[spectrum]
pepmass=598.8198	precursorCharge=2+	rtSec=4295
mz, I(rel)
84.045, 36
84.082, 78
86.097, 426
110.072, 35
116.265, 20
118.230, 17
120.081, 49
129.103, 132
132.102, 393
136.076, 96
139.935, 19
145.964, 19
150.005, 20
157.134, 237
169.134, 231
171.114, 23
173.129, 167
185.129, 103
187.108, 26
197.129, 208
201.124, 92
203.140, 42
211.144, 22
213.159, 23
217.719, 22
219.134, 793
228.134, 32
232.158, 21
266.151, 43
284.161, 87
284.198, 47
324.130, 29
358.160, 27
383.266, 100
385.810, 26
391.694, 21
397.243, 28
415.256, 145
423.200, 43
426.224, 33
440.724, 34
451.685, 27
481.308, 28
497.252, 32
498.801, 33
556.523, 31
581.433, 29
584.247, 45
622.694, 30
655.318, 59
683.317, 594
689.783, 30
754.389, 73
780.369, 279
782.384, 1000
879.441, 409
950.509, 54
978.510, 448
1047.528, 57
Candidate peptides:
* VPYHGEVPVSL (confident)
Molecular formula: C56H85N13O16 | Theoretical neutral mass: 1195.6237 Da | Error: +1.1 ppm | Matched intensity: 75% | Cleavages seen: 7 of 10 | Observed mass: 1195.625 Da | Order not shown by the fragments: V1-P2, Y3-H4, G5-E6
Fragment matches:
* 84.045 = immonium E-H2O
* 86.097 = immonium L/I
* 110.072 = immonium H
* 132.102 = y1
* 136.076 = immonium Y
* 169.134 = a2
* 187.108 = internal VS
* 197.129 = b2
* 201.124 = y2-H2O
* 219.134 = y2
* 266.151 = internal PVS-H2O
* 284.161 = internal PVS
* 324.130 = internal HGE
* 391.694 = b7++
* 397.243 = y4-H2O
* 415.256 = y4
* 423.200 = internal HGEV
* 497.252 = b4
* 584.247 = internal PYHGE
* 655.318 = a6
* 683.317 = b6
* 754.389 = a7
* 782.384 = b7
* 879.441 = b8
* 950.509 = a9
* 978.510 = b9
* 1047.528 = b10-H2O

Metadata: organism=Homo sapiens. The sample: material: ovarian tumor tissue; clinical group: high-grade serous ovarian carcinoma; extract: MHC class I immunoprecipitated peptides (W6/32). Protease digestion: not performed. Source instrument: Q Exactive HF.